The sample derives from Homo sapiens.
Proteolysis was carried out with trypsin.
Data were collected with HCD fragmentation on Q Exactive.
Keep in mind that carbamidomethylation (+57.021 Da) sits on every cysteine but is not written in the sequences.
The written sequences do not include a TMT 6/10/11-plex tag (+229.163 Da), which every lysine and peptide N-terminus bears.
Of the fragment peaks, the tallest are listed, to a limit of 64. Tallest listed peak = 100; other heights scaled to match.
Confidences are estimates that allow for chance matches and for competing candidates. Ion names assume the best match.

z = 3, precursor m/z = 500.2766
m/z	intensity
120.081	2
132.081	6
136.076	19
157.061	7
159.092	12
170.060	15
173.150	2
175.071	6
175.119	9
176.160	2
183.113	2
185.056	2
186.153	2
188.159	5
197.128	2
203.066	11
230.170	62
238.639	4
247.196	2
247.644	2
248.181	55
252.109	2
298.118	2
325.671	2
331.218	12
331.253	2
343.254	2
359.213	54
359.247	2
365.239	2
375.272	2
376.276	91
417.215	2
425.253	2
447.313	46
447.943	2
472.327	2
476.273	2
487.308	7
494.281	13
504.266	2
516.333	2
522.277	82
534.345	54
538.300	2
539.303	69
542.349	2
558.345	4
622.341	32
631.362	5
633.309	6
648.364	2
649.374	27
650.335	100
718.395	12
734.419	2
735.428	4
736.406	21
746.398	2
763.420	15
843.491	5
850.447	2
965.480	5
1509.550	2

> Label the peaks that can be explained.
y1 at 376.28, y2 at 447.31, y3 at 534.35, y4 at 649.37, y5 at 736.41, y6²⁺ at 425.25, b1 at 359.21, b2 at 522.28, b3 at 650.34, b4 at 763.42, b5 at 850.45, b6 at 965.48, y1-NH3 at 359.25, y3-H2O at 516.33, y4-H2O at 631.36, y5-H2O at 718.40, b2-H2O at 504.27, b3-NH3 at 633.31, b4-NH3 at 746.40, a1 at 331.22, a3 at 622.34, a4 at 735.43, internal SD-CO at 175.07, internal SD-H2O at 185.06, internal SD at 203.07, immonium Y at 136.08, whole tag at 230.17

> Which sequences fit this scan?
EYQLSDSAK - very strong, 99%

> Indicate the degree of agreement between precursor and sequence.
The error is -0.1 ppm, given a calculated m/z of 500.2766.

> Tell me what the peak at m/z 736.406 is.
At m/z 736.406: y5, corresponding to the last 5 residues (SDSAK), charge 1+.

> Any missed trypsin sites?
Zero missed sites.